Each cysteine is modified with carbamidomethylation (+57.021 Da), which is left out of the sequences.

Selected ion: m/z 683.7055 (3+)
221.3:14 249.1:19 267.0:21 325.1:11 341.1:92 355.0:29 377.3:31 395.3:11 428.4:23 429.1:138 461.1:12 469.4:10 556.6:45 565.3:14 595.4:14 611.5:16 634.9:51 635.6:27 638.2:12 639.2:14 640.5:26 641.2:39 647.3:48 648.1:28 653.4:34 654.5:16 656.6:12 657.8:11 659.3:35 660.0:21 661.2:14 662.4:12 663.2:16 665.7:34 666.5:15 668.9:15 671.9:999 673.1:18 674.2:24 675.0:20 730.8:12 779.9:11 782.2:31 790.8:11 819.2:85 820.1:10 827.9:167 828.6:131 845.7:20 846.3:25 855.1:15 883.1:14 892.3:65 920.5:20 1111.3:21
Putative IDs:
#1 EHKPPHHHEPKPEKPPK 0.90
PTMs: none
Formula: C93H141N29O24
Theoretical neutral mass: 2048.0704 Da
Precursor mass error: +11.8 ppm
Intensity explained: 18%
Bond coverage: 4 of 16
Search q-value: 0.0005
Observed mass: 2048.095 Da
Assigned peaks: {"b2": 267.0, "y3": 341.1, "y11-H2O++": 653.4, "y14-H2O++": 819.2, "y14++": 827.9, "y15++": 892.3, "y8": 920.5}

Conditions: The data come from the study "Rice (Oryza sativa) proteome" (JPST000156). Taxonomy: Oryza sativa. Sample details: material: undifferentiated cultured cells; extract: tryptic digest; fraction: IEF fraction 5. Proteins were subjected to digestion with trypsin. The experiment used LTQ Orbitrap as its mass spectrometer. Fragment tolerance: 0.5 m/z.